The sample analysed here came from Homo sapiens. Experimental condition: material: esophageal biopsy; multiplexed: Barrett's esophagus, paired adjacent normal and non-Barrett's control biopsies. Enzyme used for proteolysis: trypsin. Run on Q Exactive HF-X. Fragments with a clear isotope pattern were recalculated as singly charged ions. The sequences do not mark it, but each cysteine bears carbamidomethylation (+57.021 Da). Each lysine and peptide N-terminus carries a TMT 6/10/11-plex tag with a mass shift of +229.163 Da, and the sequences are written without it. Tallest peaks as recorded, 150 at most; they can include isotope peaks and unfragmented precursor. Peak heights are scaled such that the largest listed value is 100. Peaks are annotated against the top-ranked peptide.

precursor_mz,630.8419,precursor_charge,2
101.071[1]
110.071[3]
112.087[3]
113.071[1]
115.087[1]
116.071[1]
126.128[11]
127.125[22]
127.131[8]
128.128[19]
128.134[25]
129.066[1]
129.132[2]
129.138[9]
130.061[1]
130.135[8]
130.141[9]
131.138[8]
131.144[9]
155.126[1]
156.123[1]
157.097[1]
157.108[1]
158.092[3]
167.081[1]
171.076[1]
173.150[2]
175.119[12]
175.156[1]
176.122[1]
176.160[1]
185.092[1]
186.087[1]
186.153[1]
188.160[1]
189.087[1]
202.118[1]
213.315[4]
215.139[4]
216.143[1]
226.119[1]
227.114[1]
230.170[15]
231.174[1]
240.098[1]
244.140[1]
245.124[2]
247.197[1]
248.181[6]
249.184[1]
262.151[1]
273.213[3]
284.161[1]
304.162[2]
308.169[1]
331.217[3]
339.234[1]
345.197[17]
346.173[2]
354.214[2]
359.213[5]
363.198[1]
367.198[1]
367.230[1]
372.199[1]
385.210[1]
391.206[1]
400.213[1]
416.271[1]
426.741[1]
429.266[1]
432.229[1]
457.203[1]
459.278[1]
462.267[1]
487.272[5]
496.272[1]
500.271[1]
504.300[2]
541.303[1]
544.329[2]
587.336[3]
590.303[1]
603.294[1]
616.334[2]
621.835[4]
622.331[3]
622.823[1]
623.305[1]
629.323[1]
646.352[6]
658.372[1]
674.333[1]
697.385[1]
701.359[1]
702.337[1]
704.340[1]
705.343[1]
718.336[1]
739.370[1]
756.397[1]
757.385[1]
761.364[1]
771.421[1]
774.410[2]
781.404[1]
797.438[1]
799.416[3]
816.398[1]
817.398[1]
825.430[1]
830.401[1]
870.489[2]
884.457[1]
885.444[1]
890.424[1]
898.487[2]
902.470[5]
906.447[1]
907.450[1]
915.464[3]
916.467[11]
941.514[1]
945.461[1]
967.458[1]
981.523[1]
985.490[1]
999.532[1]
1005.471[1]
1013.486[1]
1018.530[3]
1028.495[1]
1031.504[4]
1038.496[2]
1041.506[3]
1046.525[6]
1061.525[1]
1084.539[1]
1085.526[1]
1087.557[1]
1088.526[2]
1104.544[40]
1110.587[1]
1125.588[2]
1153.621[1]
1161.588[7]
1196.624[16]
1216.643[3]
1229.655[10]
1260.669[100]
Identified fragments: 175.119: y1 +R, 262.151: y2 +S, 363.198: y3 +T, 462.267: y4 +V, 646.352: y6 +PS, 774.410: y7 +Q, 902.470: y8 +Q, 359.213: b1 +E, 487.272: b2 +Q, 799.416: b5 +QPS, 898.487: b6 +V, 999.532: b7 +T, 157.108: y1-H2O, 158.092: y1-NH3, 244.140: y2-H2O, 245.124: y2-NH3, 346.173: y3-NH3, 756.397: y7-H2O, 757.385: y7-NH3, 884.457: y8-H2O, 885.444: y8-NH3, 781.404: b5-H2O, 981.523: b7-H2O, 331.217: a1, 459.278: a2, 587.336: a3, 771.421: a5, 870.489: a6, 621.835: precursor-H2O++, 1260.669: precursor, 101.071: immonium Q, 112.087: immonium R-NH3, 230.170: whole tag, 126.128: reporter, 127.125: reporter, 127.131: reporter, 128.128: reporter, 128.134: reporter, 129.132: reporter, 129.138: reporter, 130.135: reporter, 130.141: reporter, 131.138: reporter, 131.144: reporter, 176.122: y1 iso1, 231.174: whole tag iso1
Candidates: {"EQQPSVTSR": "99%"}
PTMs: only the fixed ones
Molecular formula: C49[13C]4H90N15[15N]O19
Precursor mass error: +1.6 ppm
Bond coverage: 7 of 8
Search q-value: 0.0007
From protein: DnaJ homolog subfamily B member 2 (DNAJB2, P25686)
Order not fixed by the main ion series: P4-S5